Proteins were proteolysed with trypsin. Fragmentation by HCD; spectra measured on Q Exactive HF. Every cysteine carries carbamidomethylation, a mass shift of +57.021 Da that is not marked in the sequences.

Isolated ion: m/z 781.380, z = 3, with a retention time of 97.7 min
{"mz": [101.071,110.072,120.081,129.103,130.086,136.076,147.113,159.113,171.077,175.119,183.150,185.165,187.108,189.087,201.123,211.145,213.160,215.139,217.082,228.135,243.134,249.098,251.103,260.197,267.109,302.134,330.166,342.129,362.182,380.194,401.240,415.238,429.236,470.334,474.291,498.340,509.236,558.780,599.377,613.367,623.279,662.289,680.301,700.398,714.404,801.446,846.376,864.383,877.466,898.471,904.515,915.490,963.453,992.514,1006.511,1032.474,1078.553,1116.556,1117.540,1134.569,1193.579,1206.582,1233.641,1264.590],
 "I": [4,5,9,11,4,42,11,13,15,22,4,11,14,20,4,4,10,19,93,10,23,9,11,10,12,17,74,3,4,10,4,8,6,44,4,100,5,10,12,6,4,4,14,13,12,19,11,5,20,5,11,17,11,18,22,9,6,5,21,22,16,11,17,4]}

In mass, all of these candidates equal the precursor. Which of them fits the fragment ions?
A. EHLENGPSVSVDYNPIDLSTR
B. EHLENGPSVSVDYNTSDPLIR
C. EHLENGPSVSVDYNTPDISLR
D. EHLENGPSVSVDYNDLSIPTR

Answer: B

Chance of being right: 99%
Annotation:
- immonium H, 110.072
- immonium Y, 136.076
- y1, 175.119
- b2-H2O, 249.098
- b2, 267.109
- internal SVD, 302.134
- b3-H2O, 362.182
- b3, 380.194
- y4, 498.340
- b4, 509.236
- y5, 613.367
- b5, 623.279
- b6-H2O, 662.289
- b6, 680.301
- y6, 700.398
- y7, 801.446
- b8-H2O, 846.376
- b8, 864.383
- y8-NH3, 898.471
- y8, 915.490
- b9, 963.453
- b10-H2O, 1032.474
- y9, 1078.553
- y10, 1193.579
- b12, 1264.590